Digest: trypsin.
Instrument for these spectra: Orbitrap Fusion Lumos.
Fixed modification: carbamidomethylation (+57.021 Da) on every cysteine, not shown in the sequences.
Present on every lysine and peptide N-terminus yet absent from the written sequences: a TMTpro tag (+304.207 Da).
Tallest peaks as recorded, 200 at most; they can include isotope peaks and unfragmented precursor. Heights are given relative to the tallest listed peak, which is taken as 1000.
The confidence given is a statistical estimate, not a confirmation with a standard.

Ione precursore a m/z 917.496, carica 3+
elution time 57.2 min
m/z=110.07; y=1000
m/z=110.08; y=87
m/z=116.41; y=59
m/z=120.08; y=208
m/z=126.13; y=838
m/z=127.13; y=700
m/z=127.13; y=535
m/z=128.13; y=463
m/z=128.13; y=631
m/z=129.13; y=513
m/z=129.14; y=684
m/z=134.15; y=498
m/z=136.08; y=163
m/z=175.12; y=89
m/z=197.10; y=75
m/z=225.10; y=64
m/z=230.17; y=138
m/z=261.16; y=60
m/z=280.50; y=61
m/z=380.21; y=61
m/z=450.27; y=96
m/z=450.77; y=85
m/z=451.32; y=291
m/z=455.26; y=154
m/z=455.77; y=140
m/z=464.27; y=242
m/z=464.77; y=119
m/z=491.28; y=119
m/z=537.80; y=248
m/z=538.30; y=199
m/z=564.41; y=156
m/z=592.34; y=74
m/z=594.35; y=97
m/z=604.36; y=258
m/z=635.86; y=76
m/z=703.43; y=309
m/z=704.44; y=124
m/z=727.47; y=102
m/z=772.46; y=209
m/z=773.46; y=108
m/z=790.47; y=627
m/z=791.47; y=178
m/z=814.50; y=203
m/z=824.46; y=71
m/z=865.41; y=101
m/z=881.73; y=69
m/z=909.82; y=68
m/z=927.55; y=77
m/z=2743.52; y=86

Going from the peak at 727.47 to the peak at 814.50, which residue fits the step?
Observed difference: 87.03. Matching residue: serine (S). Residue mass: 87.03.

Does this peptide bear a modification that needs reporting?
Modifications to report: none.

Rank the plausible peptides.
1. GELVSHFLTSDMDSLSYLK (99%)

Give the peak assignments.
{"110.07": "immonium H", "120.08": "immonium F", "126.13": "reporter", "127.13": "reporter", "127.13": "reporter", "128.13": "reporter", "128.13": "reporter", "129.13": "reporter", "129.14": "reporter", "134.15": "reporter", "136.08": "immonium Y", "197.10": "SH-CO internal", "225.10": "SH internal", "451.32": "y1", "455.26": "b6-H2O(2+)", "455.77": "b6-H2O(2+) isotope", "464.27": "b6(2+)", "464.77": "b6(2+) isotope", "491.28": "b2", "537.80": "b7(2+)", "538.30": "b7(2+) isotope", "564.41": "y2", "594.35": "b8(2+)", "604.36": "b3", "635.86": "b9-H2O(2+)", "727.47": "y3", "772.46": "b5-H2O", "773.46": "b5-H2O isotope", "790.47": "b5", "791.47": "b5 isotope", "814.50": "y4"}

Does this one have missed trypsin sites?
No missed cleavages.